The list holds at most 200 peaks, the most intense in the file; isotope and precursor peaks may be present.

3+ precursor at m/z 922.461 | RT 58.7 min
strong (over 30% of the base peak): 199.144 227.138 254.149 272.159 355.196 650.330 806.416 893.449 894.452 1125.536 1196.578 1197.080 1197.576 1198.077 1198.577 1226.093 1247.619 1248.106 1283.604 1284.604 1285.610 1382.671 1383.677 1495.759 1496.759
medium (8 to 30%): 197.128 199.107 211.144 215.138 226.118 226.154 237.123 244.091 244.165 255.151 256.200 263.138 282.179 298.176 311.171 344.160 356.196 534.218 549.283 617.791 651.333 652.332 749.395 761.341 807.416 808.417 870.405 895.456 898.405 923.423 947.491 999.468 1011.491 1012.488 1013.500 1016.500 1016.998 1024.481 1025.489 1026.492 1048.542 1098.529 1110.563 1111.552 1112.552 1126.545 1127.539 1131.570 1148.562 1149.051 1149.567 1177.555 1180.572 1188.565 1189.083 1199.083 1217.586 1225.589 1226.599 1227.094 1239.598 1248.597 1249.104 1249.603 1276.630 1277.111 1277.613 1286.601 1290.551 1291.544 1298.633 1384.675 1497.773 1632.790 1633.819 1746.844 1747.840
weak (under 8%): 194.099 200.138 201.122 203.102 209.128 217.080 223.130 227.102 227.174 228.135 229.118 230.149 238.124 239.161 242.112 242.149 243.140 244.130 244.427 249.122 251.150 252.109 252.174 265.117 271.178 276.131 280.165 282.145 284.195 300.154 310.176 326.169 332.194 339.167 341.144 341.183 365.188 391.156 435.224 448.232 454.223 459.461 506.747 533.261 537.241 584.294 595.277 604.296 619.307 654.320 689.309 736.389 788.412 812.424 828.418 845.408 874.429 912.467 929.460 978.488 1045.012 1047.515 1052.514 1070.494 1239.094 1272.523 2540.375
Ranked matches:
1. [+57.0215]-LTTPTYGDLNHLVSATMSGVTTC[+57.0215]LR (0.70)
Measured neutral mass: 2764.361 Da
Peaks accounted for: 448.23: y3 +C[+57.0215]LR | 549.28: y4 +T | 650.33: y5 +T | 749.40: y6 +V | 806.42: y7 +G | 893.45: y8 +S | 1024.48: y9 +M | 1125.54: y10 +T | 1196.58: y11 +A | 1283.60: y12 +S | 1382.67: y13 +V | 1495.76: y14 +L | 1632.79: y15 +H | 1746.84: y16 +N | 1016.50: y19(2+) +GDL | 1148.56: y21(2+) +TY | 1197.08: y22(2+) +P | 1247.62: y23(2+) +T | 272.16: b2 +[+57.0215]-LT | 1239.60: b23(2+) | 271.18: y2-NH3 | 788.41: y7-H2O | 1188.57: y22-NH3(2+) | 1239.09: y23-NH3(2+) | 254.15: b2-H2O | 355.20: b3-H2O | 244.17: a2 | 199.11: int. TP | 200.14: int. LN-CO | 201.12: int. VT | 203.10: int. TT | 226.12: int. SGV-H2O | 228.14: int. LN | 229.12: int. DL | 237.12: int. TY-CO | 244.13: int. SGV | 251.15: int. HL | 252.11: int. NH | 265.12: int. TY | 282.15: int. TTP-H2O | 300.15: int. TTP | 534.22: int. PTYGD | 238.12: int. TY-CO+i | 255.15: b2-H2O+i | 356.20: b3-H2O+i | 651.33: y5+i | 652.33: y5+2i | 807.42: y7+i | 808.42: y7+2i | 894.45: y8+i | 895.46: y8+2i | 1017.00: y19(2+)+i | 1025.49: y9+i | 1026.49: y9+2i | 1126.55: y10+i | 1197.58: y22(2+)+i | 1198.08: y22(2+)+2i | 1198.58: y22(2+)+3i | 1284.60: y12+i | 1285.61: y12+2i | 1383.68: y13+i | 1384.68: y13+2i | 1496.76: y14+i | 1497.77: y14+2i | 1747.84: y16+i

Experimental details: The proteins underwent trypsin digestion. Fragment ions were generated by HCD.